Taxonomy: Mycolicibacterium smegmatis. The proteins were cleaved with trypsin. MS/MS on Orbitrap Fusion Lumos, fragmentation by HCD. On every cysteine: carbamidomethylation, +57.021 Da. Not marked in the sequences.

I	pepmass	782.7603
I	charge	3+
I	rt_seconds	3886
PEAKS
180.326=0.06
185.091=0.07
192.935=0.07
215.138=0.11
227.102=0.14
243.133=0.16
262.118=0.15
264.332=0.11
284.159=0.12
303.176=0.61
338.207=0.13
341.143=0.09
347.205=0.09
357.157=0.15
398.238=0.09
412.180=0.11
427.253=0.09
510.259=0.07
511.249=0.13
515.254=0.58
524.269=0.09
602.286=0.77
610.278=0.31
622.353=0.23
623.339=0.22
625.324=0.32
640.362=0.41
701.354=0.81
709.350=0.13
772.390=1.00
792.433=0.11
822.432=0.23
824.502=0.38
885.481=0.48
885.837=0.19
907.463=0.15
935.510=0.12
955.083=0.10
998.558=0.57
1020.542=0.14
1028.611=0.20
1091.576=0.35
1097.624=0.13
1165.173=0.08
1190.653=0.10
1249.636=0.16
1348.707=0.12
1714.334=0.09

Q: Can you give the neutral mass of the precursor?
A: 2345.259 Da, which is the difference m/z − 1.00728 multiplied by 3.

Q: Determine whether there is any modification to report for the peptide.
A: No modifications to list.

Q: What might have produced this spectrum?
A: EILANVPTPENAVLLAVSPDQR
Confidence: 99%

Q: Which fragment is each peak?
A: y7 772.390, y6 701.354, y5 602.286, y2 303.176, y4 515.254, y9 998.558, y8 885.481, b6 640.362, PTPENA internal 610.278, b6-H2O 622.353, b6-NH3 623.339, b2 243.133, b12 1249.636, PE internal 227.102, PENAV internal 511.249, b3-H2O 338.207, y10 1097.624, VSP internal 284.159, b13 1348.707, b9 935.510, a2 215.138, PENA internal 412.180, LANV internal 398.238, b4 427.253, b5-NH3 524.269, PEN internal 341.143, SP internal 185.091
Likely co-fragmented peptide: FGGLVALDSVNFGIR, 2+, precursor 782.93. Ions: b3 262.118, y7 792.433, y8 907.463, y9 1020.542, y10 1091.576, y11 1190.653